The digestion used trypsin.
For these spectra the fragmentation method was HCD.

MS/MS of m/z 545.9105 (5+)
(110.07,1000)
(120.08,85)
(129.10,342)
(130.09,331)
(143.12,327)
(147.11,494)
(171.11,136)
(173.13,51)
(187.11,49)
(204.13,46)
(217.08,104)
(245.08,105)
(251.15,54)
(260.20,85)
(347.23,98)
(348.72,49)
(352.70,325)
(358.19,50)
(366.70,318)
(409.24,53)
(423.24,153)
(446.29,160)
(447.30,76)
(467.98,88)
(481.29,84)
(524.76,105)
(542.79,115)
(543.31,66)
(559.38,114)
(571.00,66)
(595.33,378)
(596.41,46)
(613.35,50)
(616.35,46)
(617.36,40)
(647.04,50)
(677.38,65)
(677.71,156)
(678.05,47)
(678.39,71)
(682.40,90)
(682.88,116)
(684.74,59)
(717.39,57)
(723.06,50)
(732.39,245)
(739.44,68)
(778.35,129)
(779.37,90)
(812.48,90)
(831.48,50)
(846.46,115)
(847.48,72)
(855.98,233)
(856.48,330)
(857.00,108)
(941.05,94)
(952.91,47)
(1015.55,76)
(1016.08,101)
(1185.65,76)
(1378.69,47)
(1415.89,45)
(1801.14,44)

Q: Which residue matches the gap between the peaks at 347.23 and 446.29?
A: The gap comes to 99.06. The residue that fits is valine (V), residue mass 99.07.

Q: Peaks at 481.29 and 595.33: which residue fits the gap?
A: The distance between the peaks is 114.04, which fits the residue mass of asparagine (N), 114.04.

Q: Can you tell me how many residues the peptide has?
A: Length: 24 residues.

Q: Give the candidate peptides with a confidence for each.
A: RLPNNHIGISFIPREVGEHLVSIK (99%)

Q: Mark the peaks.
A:
m/z 110.07: Imm-H
m/z 147.11: y1
m/z 595.33: b5
m/z 129.10: y1-H2O
m/z 130.09: y1-NH3
m/z 856.48: y15^2+i
m/z 143.12: int. IG-CO
m/z 366.70: b6^2
m/z 732.39: b6
m/z 855.98: y15^2
m/z 446.29: y4
m/z 423.24: b7^2
m/z 171.11: int. IG
m/z 559.38: y5
m/z 347.23: y3
m/z 812.48: y14^2
m/z 682.40: y12^2
m/z 260.20: y2
m/z 120.08: Imm-F
m/z 481.29: b4
m/z 1015.55: b18^2
m/z 847.48: y15-NH3^2
m/z 571.00: y15^3
m/z 677.38: b18^3
m/z 251.15: int. HI
m/z 358.19: b6-NH3^2
m/z 723.06: b19^3
m/z 187.11: int. VS
m/z 348.72: y6^2
m/z 616.35: b11-H2O^2

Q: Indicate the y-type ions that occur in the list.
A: y1, y2, y3, y4, y5, y6, y12, y14 and y15.